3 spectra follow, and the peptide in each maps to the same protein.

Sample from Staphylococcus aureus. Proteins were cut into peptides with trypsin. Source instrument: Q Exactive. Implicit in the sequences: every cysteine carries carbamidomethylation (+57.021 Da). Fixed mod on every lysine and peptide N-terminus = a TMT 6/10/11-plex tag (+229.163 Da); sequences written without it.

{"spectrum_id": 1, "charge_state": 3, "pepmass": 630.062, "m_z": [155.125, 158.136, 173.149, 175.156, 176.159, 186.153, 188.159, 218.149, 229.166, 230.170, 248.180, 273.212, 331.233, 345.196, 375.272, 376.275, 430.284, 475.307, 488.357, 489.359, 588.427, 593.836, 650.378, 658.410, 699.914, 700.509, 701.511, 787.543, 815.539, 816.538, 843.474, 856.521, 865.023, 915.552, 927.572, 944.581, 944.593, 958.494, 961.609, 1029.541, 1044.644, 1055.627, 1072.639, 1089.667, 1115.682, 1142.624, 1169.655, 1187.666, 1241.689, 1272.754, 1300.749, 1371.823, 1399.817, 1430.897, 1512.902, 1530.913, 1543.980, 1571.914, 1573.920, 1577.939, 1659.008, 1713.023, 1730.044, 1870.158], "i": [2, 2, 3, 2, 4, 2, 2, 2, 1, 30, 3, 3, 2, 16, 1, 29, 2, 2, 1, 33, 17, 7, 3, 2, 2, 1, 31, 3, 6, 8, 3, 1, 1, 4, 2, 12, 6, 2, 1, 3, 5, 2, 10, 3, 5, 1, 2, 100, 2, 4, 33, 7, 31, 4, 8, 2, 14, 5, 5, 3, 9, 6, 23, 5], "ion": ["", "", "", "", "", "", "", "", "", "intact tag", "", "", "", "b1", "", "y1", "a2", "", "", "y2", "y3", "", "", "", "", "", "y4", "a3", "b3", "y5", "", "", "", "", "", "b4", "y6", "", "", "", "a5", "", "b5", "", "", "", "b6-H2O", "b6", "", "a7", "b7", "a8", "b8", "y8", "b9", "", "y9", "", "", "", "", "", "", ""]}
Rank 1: DLKEQDLVIK
Confidence in the match: 99%

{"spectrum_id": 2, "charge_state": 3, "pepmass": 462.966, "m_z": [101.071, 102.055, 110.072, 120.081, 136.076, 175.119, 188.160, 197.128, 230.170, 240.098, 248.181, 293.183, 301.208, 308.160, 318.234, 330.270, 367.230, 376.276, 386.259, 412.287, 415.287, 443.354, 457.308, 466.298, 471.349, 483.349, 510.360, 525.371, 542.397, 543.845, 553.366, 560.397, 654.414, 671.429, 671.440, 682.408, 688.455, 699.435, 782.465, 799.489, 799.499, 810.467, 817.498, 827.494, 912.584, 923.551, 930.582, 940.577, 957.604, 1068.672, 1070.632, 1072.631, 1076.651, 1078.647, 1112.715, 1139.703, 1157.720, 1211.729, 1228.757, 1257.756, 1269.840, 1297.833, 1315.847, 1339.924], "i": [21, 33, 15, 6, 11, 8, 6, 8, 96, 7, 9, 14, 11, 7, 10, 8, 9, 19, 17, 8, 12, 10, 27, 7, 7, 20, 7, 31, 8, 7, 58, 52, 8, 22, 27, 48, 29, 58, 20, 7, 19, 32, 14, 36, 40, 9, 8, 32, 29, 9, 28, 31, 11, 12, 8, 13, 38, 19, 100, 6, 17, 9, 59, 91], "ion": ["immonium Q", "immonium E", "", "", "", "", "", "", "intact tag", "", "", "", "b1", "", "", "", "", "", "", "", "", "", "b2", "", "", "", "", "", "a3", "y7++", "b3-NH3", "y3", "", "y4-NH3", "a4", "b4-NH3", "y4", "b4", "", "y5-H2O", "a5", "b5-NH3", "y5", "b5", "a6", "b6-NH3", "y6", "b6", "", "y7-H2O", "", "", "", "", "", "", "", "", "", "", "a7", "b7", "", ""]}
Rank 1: ARIEQLKA
Confidence in the match: 99%

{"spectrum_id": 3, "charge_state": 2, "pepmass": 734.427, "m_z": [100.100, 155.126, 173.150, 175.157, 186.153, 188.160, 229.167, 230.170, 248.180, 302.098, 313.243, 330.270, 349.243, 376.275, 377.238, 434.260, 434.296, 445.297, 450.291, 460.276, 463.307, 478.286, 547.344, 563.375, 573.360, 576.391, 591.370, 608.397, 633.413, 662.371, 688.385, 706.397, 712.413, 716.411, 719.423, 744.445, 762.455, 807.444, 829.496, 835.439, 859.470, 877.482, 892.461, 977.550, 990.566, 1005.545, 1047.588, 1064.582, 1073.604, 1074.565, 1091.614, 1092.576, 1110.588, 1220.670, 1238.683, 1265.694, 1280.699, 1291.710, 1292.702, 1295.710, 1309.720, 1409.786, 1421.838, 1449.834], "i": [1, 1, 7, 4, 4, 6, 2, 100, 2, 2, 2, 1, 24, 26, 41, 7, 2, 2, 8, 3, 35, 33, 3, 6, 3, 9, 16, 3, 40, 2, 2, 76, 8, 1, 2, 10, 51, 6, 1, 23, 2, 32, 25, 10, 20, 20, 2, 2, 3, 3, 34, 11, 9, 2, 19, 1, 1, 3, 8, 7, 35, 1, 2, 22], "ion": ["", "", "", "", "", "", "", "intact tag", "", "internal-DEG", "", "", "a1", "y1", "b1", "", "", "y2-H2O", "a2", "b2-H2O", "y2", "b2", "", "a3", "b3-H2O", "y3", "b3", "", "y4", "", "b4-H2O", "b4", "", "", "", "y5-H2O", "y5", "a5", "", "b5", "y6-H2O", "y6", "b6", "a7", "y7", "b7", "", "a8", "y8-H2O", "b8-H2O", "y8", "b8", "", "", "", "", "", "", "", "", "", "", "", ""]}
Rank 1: FTLDEGLSK
Confidence in the match: 99%

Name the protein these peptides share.
Valine--tRNA ligase (valS, Q931Q1).

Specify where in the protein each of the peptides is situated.
FTLDEGLSK (144-152), DLKEQDLVIK (324-333), ARIEQLKA (869-876).

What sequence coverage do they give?
27 of its 876 residues (3%).